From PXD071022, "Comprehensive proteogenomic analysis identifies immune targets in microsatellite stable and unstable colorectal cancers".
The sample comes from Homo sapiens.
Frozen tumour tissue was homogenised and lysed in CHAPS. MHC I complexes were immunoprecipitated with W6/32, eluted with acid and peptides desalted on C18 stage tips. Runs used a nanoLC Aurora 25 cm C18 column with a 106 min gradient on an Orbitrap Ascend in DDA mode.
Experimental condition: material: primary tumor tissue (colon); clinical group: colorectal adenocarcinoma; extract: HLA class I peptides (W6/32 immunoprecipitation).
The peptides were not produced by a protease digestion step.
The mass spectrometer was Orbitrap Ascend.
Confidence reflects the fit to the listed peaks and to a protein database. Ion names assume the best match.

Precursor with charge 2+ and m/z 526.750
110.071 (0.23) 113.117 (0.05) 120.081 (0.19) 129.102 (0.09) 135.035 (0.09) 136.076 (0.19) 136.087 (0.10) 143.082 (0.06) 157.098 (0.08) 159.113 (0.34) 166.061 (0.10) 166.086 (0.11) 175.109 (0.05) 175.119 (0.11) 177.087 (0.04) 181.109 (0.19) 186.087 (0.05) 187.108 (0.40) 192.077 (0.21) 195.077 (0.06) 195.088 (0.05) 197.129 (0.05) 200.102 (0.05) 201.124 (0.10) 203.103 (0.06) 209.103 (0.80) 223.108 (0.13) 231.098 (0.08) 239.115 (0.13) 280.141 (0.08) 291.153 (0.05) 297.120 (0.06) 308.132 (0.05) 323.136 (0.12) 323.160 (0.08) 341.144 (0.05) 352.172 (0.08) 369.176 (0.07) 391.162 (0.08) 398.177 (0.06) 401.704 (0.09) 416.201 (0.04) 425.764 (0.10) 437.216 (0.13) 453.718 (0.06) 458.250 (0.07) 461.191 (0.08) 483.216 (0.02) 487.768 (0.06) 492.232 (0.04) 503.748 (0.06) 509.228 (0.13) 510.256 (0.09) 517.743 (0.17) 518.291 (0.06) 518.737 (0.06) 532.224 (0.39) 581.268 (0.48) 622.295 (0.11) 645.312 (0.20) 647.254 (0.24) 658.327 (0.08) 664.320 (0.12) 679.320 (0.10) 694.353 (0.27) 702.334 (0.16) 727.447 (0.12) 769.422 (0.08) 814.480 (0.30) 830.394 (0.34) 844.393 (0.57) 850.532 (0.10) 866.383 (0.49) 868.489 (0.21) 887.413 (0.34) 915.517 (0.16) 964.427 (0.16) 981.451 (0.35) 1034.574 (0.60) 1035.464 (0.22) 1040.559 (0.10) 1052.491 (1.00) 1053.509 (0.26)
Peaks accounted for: y1 +F = 166.086, y2 +G = 223.108, y6 = 658.327, y8 +AD = 844.393, y9 +H = 981.451, b2 +AH = 209.103, b3 +A = 280.141, b5 +DH = 532.224, b6 +I = 645.312, b6^2 = 323.160, b7 +G = 702.334, b8 +Q = 830.394, b9 +G = 887.413, y4-NH3 = 391.162, y9-NH3 = 964.427, a2 = 181.109, precursor-H2O^2 = 517.743, precursor = 1052.491, ADHI internal = 437.216, HADH internal = 461.191, imm(H) = 110.071, imm(F) = 120.081
ID: AHADHIGQGF
Estimated confidence: firm
Theoretical neutral mass: 1051.4835 Da; Backbone bonds with an ion: 9 of 9; Protein match: Lysine-specific demethylase RSBN1L (RSBN1L, Q6PCB5); Stretches of unproven order: none